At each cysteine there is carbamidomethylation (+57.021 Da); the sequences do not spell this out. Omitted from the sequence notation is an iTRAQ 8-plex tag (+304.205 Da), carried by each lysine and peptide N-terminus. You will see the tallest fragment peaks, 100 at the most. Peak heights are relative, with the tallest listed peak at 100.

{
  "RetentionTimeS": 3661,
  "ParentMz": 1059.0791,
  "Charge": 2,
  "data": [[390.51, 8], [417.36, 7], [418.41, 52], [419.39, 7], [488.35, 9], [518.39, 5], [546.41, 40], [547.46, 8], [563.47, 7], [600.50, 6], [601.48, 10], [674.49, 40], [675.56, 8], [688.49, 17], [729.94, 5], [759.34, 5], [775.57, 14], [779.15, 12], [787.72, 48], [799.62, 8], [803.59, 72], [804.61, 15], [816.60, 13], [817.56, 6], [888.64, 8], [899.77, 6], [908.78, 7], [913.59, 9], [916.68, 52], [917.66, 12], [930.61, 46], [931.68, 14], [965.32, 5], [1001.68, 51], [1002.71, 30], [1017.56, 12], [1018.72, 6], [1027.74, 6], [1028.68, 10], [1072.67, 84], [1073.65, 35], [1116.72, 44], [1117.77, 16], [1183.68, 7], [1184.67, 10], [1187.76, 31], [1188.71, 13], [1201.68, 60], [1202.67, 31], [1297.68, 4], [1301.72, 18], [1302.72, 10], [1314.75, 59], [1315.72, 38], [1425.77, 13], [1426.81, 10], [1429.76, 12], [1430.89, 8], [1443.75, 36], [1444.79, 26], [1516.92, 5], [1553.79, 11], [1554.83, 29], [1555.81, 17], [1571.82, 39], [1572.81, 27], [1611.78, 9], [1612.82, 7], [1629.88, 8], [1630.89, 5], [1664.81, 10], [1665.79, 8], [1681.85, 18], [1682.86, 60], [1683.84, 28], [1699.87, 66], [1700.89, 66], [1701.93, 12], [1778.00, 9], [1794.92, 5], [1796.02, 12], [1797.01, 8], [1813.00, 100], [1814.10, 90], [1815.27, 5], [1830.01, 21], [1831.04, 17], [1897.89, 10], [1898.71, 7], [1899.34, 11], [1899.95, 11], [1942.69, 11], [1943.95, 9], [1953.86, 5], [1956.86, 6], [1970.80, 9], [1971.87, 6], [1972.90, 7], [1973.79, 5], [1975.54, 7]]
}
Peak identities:
y3 +ELR: 417.36
y4 +A: 488.35
y5 +L: 601.48
y6 +S: 688.49
y7 +Q: 816.60
y8 +N: 930.61
y9 +A: 1001.68
y10 +A: 1072.67
y11 +E: 1201.68
y12 +L: 1314.75
y13 +E: 1443.75
y14 +Q: 1571.82
y15 +Q: 1699.87
b1 +L: 418.41
b2 +Q: 546.41
b3 +Q: 674.49
b4 +E: 803.59
b5 +L: 916.68
b7 +EA: 1116.72
b8 +A: 1187.76
b9 +N: 1301.72
b10 +Q: 1429.76
b11 +S: 1516.92
b12 +L: 1629.88
b14 +AE: 1830.01
y7-17: 799.62
y8-17: 913.59
y11-18: 1183.68
y11-17: 1184.67
y12-17: 1297.68
y13-18: 1425.77
y14-18: 1553.79
y14-17: 1554.83
y15-18: 1681.85
b5-17: 899.77
b6-18: 1027.74
b6-17: 1028.68
b14-17: 1813.00
a1: 390.51
a2: 518.39
a4: 775.57
a5: 888.64
b1 M+1: 419.39
b2 M+1: 547.46
b3 M+1: 675.56
b4 M+1: 804.61
y7 M+1: 817.56
b5 M+1: 917.66
y8 M+1: 931.68
y9 M+1: 1002.71
y10 M+1: 1073.65
b7 M+1: 1117.77
b8 M+1: 1188.71
y11 M+1: 1202.67
b9 M+1: 1302.72
y12 M+1: 1315.72
b10 M+1: 1430.89
y13 M+1: 1444.79
y14-17 M+1: 1555.81
y14 M+1: 1572.81
b12 M+1: 1630.89
y15 M+1: 1700.89
b14-17 M+1: 1814.10
b14 M+1: 1831.04
Putative peptide: LQQELEAANQSLAELR
Conf.: 0.99
Modifications: only the fixed ones | Chemical formula: C83[13C]7H153N26[15N]O31 | Precursor error: +0.3 ppm | Explained intensity: 81% | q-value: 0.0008 | Protein: GRIP1-associated protein 1 (Gripap1, Q9JHZ4) | Position in protein: 277-292 | Measured neutral mass: 2116.144 Da

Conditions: This one is from Rattus rattus. Experimental condition: material: INS-1E insulinoma cells; strain: INS-1E. Protease: trypsin. Mass spectrometer LTQ Orbitrap Velos, fragmentation CID. Low-resolution MS/MS; allow 0.5 m/z on fragment masses.